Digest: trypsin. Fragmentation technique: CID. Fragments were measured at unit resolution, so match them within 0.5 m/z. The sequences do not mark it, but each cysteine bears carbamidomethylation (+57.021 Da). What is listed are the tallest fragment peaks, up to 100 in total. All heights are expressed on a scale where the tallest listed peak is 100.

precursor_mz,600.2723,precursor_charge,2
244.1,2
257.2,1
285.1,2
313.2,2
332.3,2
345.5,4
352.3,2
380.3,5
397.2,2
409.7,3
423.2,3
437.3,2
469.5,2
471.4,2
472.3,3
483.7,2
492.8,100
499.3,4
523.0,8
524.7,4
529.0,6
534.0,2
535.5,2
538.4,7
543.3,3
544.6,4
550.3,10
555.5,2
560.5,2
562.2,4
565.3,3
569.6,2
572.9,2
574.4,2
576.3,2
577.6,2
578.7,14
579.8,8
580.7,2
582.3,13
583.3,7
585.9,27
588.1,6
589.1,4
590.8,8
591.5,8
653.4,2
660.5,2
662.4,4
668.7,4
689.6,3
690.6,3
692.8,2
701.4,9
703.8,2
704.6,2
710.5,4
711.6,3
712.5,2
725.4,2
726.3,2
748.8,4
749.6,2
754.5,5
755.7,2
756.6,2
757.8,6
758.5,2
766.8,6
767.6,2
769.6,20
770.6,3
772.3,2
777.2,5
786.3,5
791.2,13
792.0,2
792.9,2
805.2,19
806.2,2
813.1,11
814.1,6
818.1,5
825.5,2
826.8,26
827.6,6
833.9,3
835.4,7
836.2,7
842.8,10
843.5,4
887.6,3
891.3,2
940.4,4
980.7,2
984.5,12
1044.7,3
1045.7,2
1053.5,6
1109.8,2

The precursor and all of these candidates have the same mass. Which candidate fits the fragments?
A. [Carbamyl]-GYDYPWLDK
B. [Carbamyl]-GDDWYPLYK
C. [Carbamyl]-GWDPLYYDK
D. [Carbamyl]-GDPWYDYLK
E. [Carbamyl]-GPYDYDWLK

Result: D, [Carbamyl]-GDPWYDYLK.

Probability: 0.90
Peak identities:
423.2  y(3)
492.8  y(7)^2+
499.3  b(4)
538.4  y(4)
550.3  y(8)^2+
662.4  b(5)
701.4  y(5)
777.2  b(6)
887.6  y(6)
940.4  b(7)
984.5  y(7)
1053.5  b(8)